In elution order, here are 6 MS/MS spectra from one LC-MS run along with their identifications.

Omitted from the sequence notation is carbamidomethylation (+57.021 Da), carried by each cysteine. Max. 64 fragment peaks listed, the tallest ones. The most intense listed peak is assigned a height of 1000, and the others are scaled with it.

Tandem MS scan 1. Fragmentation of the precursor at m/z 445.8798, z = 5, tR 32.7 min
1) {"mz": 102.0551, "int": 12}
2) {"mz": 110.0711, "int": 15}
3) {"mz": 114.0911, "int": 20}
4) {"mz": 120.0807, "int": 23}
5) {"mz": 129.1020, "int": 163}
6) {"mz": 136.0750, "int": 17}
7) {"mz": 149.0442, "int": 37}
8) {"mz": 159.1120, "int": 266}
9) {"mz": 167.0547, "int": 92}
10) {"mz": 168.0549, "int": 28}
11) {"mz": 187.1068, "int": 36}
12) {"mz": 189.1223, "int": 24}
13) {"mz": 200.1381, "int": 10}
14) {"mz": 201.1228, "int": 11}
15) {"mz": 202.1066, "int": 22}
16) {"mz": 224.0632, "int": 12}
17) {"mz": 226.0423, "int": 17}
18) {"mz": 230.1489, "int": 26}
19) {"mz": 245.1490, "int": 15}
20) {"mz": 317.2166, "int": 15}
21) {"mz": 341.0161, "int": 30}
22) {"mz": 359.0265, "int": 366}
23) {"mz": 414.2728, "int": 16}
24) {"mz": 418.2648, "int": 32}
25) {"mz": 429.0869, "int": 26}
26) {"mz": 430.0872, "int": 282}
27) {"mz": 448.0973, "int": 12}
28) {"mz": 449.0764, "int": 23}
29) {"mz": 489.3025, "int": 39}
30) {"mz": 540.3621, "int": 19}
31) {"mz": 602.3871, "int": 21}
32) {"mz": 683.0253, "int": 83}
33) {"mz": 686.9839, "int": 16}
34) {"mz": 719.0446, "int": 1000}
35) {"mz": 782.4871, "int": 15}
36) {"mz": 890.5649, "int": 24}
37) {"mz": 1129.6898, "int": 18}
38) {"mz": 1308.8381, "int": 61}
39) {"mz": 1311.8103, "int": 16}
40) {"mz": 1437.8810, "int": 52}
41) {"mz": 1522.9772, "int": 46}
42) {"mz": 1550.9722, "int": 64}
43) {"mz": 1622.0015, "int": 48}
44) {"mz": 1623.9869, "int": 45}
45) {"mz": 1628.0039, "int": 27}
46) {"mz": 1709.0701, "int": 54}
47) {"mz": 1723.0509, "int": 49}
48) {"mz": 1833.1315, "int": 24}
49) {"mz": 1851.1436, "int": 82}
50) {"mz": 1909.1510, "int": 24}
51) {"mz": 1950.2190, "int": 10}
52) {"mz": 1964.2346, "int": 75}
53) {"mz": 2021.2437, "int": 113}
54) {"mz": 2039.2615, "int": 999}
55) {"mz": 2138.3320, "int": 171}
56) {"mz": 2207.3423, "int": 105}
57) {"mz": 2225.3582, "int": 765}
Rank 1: SVARIAKLEKAKAKELATKLG
How sure: 90%
Annotated peaks: {"y19+": 2039.26, "parent+": 2225.36, "y3++": 159.11, "y20+": 2138.33, "y19-H2O+": 2021.24, "b15+": 1623.99, "y5+": 489.30, "b2+": 187.11, "y4+": 418.26, "y15+": 1628.00, "a3+": 230.15, "y2+": 189.12, "b18+": 1909.15, "y6+": 602.39, "y11+": 1129.69, "int LATK": 414.27, "y3+": 317.22, "imm E": 102.06, "y4-NH3++": 201.12, "y18-H2O+": 1950.22}

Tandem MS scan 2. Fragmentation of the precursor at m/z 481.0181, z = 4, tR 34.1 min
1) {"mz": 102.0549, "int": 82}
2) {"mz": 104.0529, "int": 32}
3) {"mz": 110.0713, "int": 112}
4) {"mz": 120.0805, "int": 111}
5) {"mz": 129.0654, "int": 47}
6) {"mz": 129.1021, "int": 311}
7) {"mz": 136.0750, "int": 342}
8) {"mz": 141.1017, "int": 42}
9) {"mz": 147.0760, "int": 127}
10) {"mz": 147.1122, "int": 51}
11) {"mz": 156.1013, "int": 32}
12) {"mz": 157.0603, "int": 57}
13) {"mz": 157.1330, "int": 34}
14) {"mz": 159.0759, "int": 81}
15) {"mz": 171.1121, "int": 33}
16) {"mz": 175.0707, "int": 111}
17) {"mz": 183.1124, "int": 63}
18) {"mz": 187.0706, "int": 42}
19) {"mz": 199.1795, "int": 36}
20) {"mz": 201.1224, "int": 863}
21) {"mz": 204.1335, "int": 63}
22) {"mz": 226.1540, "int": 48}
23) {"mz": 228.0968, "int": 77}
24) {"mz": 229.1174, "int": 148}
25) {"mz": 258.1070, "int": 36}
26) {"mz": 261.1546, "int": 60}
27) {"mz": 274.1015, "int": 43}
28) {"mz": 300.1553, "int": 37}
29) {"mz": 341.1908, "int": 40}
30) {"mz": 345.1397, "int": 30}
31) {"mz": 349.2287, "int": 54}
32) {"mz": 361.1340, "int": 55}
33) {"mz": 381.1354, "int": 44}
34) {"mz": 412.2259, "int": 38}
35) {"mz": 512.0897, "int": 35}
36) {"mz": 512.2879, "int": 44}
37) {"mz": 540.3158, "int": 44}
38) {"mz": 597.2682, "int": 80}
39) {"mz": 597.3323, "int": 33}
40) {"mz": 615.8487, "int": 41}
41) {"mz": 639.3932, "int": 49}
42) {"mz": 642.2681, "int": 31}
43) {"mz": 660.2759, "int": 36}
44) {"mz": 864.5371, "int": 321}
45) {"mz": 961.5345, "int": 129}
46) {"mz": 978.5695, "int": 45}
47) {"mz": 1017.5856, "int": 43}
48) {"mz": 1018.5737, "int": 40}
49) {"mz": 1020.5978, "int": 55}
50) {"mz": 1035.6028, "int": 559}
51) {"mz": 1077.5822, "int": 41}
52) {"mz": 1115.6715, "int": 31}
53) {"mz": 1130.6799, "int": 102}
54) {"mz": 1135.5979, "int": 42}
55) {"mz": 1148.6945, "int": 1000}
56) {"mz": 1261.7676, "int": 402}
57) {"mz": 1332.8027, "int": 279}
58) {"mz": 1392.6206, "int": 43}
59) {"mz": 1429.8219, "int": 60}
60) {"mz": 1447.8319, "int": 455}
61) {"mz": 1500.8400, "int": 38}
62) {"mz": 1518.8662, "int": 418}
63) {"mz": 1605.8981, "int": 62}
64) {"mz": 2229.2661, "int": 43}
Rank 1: DLSSADAILGNPKVKAHGK
How sure: 99%
Annotated peaks: {"y11+": 1148.69, "a2+": 201.12, "y10+": 1035.60, "y14+": 1447.83, "y15+": 1518.87, "y12+": 1261.77, "y8+": 864.54, "y1-H2O+": 129.10, "y13+": 1332.80, "b2+": 229.12, "int SS-CO": 147.08, "imm H": 110.07, "int SS": 175.07, "int SA": 159.08, "y2+": 204.13, "y16+": 1605.90, "y14-H2O+": 1429.82, "int SS-H2O": 157.06, "int SSAD": 361.13, "y1+": 147.11, "y6+": 639.39, "int PK": 226.15, "int SAD": 274.10, "int AD": 187.07, "y3+": 341.19, "y10-NH3+": 1018.57, "y4+": 412.23, "int DAI": 300.16, "int ADA": 258.11, "b7+": 660.28, "int LG": 171.11, "b7-H2O+": 642.27, "int SADA": 345.14}

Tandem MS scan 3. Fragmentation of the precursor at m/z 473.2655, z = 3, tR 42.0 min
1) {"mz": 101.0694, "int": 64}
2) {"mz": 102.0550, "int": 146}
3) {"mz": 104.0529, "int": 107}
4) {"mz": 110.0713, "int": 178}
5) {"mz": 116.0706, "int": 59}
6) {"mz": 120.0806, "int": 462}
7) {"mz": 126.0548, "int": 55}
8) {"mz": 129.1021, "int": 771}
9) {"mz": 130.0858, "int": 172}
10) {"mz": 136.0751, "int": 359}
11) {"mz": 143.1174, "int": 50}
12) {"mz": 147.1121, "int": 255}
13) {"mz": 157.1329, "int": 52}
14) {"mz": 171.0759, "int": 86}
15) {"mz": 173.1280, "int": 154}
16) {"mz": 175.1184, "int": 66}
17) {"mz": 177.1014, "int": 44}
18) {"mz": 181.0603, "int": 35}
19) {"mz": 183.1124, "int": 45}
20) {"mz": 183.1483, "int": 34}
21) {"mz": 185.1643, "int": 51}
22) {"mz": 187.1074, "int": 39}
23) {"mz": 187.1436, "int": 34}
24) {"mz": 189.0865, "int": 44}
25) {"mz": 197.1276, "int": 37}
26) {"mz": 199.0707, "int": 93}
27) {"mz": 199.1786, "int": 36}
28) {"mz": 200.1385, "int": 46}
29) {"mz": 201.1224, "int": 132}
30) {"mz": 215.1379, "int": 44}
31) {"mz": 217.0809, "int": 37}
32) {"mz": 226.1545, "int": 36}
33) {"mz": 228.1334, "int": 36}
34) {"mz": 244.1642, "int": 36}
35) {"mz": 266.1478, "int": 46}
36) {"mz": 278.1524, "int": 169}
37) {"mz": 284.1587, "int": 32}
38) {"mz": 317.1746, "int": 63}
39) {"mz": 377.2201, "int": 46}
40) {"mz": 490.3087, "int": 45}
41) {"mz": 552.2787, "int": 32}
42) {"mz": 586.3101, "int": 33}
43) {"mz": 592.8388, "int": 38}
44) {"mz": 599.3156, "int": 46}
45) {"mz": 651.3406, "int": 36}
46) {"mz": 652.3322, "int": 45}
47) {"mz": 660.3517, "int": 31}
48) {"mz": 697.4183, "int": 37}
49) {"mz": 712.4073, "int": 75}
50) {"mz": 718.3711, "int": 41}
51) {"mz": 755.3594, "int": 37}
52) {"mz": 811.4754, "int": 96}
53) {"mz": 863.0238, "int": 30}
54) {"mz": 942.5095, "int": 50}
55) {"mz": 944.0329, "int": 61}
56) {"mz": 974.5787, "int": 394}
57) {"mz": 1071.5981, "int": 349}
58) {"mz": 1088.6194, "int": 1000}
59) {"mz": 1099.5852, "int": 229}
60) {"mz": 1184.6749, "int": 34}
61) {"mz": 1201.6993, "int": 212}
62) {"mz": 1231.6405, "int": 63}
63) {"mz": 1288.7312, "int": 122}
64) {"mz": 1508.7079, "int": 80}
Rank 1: ESINSRLQLVMK
How sure: 99%
Annotated peaks: {"y9+": 1088.62, "y1-H2O+": 129.10, "y8+": 974.58, "y9-NH3+": 1071.60, "y1+": 147.11, "y10+": 1201.70, "y1-NH3+": 130.09, "y2+": 278.15, "int SI-CO": 173.13, "a1+": 102.06, "int SI": 201.12, "y11+": 1288.73, "imm M": 104.05, "b2-H2O+": 199.07, "imm Q": 101.07, "y3+": 377.22, "int IN-CO": 200.14, "int SI-H2O": 183.11, "y4+": 490.31, "a2+": 189.09, "y10-NH3++": 592.84, "b2+": 217.08, "int IN": 228.13, "y10-NH3+": 1184.67}

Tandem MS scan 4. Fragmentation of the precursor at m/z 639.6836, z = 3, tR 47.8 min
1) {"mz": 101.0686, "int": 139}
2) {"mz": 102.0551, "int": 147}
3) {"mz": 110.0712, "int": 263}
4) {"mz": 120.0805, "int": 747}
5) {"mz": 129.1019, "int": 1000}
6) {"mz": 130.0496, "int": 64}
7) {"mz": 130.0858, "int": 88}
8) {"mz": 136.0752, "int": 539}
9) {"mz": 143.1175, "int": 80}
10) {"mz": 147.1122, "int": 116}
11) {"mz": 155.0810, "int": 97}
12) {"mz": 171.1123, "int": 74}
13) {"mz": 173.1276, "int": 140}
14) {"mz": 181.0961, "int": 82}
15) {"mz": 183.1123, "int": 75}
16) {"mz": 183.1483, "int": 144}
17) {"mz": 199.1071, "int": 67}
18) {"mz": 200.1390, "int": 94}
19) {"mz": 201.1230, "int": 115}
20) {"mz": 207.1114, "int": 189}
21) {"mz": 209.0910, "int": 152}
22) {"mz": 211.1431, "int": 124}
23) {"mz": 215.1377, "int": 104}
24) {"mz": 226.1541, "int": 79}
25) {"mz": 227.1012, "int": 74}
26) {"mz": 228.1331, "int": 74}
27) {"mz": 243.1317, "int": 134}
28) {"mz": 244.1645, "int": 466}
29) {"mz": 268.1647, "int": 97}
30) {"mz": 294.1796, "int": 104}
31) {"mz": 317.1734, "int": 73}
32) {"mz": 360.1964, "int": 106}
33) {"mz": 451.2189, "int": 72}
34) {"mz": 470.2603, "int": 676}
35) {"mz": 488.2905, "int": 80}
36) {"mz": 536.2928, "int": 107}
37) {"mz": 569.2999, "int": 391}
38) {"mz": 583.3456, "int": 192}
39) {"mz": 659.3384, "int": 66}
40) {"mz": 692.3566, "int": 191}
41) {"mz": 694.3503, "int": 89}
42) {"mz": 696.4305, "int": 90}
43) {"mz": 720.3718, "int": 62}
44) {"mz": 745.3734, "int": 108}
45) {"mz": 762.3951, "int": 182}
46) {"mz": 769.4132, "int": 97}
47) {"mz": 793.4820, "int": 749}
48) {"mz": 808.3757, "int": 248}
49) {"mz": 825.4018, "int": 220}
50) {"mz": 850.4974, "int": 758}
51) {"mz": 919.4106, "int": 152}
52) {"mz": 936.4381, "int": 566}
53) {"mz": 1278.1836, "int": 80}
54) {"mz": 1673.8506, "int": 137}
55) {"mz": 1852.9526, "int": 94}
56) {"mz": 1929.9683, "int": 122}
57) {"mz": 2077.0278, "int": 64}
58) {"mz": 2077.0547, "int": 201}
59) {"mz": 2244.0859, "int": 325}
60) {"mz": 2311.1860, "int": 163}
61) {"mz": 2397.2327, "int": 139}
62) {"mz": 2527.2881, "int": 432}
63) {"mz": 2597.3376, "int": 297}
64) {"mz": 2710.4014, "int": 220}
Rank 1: EPLEKDNQLGPLLPEPK
How sure: 99%
Annotated peaks: {"y1-H2O+": 129.10, "y8+": 850.50, "y7+": 793.48, "y4+": 470.26, "b8-H2O+": 936.44, "y2+": 244.16, "b7-H2O+": 808.38, "y5+": 583.35, "b2-H2O+": 209.09, "a1+": 102.06, "b15+": 1673.85, "y1+": 147.11, "int LGP": 268.16, "y6+": 696.43, "b6-H2O+": 694.35, "y1-NH3+": 130.09, "y2-H2O+": 226.15, "b2+": 227.10, "b4-H2O+": 451.22, "a2+": 199.11, "b12-NH3++": 659.34}

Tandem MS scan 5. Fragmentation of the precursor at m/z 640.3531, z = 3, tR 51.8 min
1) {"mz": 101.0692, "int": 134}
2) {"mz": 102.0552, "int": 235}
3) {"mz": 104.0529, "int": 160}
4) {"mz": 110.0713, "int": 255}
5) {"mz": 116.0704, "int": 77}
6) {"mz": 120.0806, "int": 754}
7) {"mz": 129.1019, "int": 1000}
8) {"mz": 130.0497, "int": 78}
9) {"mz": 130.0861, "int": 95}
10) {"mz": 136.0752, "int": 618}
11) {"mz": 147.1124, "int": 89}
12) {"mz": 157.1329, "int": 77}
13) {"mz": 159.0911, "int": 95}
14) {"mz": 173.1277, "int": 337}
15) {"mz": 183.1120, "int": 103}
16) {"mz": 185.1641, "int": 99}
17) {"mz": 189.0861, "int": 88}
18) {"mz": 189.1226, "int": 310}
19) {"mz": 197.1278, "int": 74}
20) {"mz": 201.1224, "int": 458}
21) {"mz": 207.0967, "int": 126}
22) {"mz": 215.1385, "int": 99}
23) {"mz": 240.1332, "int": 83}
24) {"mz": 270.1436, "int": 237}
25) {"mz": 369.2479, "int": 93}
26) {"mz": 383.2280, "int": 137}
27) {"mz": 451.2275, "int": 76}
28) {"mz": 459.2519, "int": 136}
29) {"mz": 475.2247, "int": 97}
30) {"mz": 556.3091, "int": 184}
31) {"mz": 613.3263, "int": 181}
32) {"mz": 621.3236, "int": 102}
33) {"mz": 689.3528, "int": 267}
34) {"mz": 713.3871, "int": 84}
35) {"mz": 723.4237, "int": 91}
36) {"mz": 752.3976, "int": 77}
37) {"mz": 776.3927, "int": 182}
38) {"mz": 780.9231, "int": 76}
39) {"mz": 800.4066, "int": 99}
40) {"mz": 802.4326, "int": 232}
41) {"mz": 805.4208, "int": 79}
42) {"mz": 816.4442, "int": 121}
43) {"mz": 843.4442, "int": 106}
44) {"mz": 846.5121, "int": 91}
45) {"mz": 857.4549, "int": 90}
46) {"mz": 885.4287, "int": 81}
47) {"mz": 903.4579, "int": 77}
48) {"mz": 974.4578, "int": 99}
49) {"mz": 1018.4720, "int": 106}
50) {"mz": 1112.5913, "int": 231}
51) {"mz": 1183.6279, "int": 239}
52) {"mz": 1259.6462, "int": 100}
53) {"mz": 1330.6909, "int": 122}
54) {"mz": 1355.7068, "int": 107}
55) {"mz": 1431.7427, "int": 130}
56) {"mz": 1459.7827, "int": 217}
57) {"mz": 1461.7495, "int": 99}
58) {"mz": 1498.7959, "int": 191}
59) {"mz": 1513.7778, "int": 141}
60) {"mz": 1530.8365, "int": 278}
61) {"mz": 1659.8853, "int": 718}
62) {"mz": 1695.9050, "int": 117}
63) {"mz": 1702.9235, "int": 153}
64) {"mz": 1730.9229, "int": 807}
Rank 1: VTSLFAKVKVDEVGGEALG
How sure: 90%
Annotated peaks: {"b17+": 1730.92, "imm F": 120.08, "b16+": 1659.89, "b2+": 201.12, "a2+": 173.13, "y2+": 189.12, "b15+": 1530.84, "b3-H2O+": 270.14, "imm E": 102.06, "a17+": 1702.92, "b4-H2O+": 383.23, "y16++": 816.44, "b2-H2O+": 183.11, "b8+": 846.51, "b17-NH3++": 857.45}

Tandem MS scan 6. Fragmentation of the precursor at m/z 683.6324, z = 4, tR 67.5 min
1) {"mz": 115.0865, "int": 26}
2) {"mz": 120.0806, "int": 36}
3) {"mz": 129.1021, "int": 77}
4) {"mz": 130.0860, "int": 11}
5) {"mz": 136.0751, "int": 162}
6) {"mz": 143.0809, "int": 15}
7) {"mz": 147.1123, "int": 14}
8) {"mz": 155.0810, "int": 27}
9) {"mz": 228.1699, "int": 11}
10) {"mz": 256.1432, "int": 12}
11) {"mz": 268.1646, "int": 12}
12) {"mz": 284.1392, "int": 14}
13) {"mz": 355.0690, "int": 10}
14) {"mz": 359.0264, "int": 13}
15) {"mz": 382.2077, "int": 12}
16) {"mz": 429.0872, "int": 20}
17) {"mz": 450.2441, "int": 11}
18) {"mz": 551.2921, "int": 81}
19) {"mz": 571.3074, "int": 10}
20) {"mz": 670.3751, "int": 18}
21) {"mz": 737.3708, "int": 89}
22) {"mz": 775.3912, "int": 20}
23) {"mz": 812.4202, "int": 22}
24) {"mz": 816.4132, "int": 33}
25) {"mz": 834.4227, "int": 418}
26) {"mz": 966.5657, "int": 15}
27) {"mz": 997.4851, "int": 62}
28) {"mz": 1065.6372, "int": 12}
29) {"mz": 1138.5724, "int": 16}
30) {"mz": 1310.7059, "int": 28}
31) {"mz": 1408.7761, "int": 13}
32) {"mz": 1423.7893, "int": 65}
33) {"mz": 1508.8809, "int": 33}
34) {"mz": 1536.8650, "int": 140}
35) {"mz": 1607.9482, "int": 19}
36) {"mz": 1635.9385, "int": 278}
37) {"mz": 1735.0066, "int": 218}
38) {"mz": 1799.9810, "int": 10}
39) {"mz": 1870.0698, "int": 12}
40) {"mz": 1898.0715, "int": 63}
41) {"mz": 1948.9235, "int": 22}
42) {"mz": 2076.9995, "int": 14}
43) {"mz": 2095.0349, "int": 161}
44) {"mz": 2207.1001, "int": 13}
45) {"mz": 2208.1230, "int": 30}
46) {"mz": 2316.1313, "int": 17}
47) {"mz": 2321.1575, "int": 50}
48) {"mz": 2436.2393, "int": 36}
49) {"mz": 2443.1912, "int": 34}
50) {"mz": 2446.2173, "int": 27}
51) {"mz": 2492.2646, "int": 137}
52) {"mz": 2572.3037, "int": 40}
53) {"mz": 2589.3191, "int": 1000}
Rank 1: VKVDEVGGEALGRLLVVYPWTQRF
How sure: 98%
Annotated peaks: {"y6+": 834.42, "b16+": 1635.94, "b17+": 1735.01, "imm Y": 136.08, "b15+": 1536.87, "y5+": 737.37, "y4+": 551.29, "b14+": 1423.79, "b18+": 1898.07, "y7+": 997.49, "imm F": 120.08, "a15+": 1508.88, "y6-H2O+": 816.41, "b13+": 1310.71, "a16+": 1607.95, "b6+": 670.38, "int PW": 284.14, "a18+": 1870.07, "int PW-CO": 256.14, "b2+": 228.17, "y3+": 450.24, "b5+": 571.31}

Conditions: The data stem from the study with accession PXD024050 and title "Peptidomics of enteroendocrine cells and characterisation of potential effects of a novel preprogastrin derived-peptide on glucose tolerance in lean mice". Sample: Mus musculus. Measurement was carried out with no protease digestion. Acquired on Q Exactive.